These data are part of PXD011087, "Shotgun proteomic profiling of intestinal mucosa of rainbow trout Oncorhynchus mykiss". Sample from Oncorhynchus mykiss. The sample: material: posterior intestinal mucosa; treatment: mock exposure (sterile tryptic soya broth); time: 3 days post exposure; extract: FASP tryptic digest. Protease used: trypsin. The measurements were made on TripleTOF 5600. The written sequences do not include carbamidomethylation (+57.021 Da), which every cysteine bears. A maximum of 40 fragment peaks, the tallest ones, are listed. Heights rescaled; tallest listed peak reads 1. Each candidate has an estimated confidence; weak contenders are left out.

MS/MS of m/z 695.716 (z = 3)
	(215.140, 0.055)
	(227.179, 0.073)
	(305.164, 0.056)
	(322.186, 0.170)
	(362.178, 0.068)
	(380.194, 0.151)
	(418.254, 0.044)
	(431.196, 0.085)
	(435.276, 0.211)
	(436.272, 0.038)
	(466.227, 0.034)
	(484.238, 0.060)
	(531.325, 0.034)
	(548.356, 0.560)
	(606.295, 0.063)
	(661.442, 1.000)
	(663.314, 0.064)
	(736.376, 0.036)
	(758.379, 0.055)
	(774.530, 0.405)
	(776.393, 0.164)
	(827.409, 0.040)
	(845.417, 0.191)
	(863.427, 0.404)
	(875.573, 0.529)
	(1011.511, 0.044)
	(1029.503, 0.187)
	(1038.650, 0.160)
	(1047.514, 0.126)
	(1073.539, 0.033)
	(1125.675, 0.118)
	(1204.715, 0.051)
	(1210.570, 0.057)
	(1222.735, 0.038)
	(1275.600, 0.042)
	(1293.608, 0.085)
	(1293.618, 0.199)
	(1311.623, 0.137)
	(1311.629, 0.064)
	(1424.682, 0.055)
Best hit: EIHPEGLSPSYTIILLFR - 99%
Mods: none; Elemental formula: C98H153N23O27; Calculated monoisotopic mass: 2084.1306 Da; Bonds covered: 13 of 17; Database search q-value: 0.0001; Neutral mass: 2084.126 Da; Residues the ladder does not order: E1-H3, P4-E5, F17-R18
Identified fragments: 215.140 (a2), 305.164 (y2-NH3), 322.186 (y2), 362.178 (b3-H2O), 380.194 (b3), 435.276 (y3), 484.238 (PEGLS internal), 531.325 (y4-NH3), 548.356 (y4), 606.295 (b5), 661.442 (y5), 663.314 (b6), 758.379 (b7-H2O), 774.530 (y6), 776.393 (b7), 845.417 (b8-H2O), 863.427 (b8), 875.573 (y7), 1029.503 (b10-H2O), 1038.650 (y8), 1047.514 (b10), 1125.675 (y9), 1204.715 (y10-H2O), 1210.570 (b11), 1222.735 (y10), 1293.608 (b12-H2O), 1311.623 (b12), 1424.682 (b13)